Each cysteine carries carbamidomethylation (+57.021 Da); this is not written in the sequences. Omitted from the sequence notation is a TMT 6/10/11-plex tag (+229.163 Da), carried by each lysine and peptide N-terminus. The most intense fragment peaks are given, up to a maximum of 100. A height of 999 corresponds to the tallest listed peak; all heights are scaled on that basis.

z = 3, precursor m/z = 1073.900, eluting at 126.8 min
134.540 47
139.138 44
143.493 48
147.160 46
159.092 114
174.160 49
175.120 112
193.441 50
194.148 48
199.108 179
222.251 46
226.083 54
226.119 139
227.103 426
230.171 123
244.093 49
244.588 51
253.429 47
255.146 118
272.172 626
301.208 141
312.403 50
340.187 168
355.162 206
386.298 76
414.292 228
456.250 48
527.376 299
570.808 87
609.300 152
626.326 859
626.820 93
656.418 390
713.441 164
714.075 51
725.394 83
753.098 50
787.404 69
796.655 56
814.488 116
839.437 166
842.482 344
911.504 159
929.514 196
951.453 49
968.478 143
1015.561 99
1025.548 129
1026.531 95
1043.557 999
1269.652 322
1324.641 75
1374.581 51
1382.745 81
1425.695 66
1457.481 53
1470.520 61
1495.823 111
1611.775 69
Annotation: {"y1 +R": 175.120, "y2 +P": 272.172, "y5 +PQE": 626.326, "y6 +V": 725.394, "y7 +N": 839.437, "y8 +E": 968.478, "y11 +ENI": 1324.641, "y12 +T": 1425.695, "y13 +W": 1611.775, "b1 +A": 301.208, "b2 +L": 414.292, "b3 +L": 527.376, "b4 +E": 656.418, "b5 +G": 713.441, "b6 +E": 842.482, "b7 +S": 929.514, "b8 +N": 1043.557, "b10 +PE": 1269.652, "b11 +I": 1382.745, "b12 +L": 1495.823, "y2-NH3": 255.146, "y5-NH3": 609.300, "y8-NH3": 951.453, "b7-H2O": 911.504, "b8-H2O": 1025.548, "b8-NH3": 1026.531, "a2": 386.298, "a6": 814.488, "a8": 1015.561, "int PE-CO": 199.108, "int EN-H2O": 226.083, "int PQ": 226.119, "int PE": 227.103, "int EN": 244.093, "int PEI": 340.187, "int PQE": 355.162, "imm(W)": 159.092, "tag ion": 230.171}
Possible sequences:
- ALLEGESNPEILIWTENIENVPQEPR (confidence 99%)
Modifications: only the fixed ones | Molecular formula: C140[13C]4H228N35[15N]O47 | Theoretical neutral mass: 3218.6662 Da | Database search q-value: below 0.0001 | Protein match: Synemin (Synm, Q70IV5) | Location: 313-338

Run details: Sample origin: Mus musculus. Experimental condition: material: spinal cord, Triton X-100 insoluble fraction; extract: 0.5% Triton X-100 insoluble fraction. Proteins were digested with trypsin. Spectra from Orbitrap Fusion Lumos.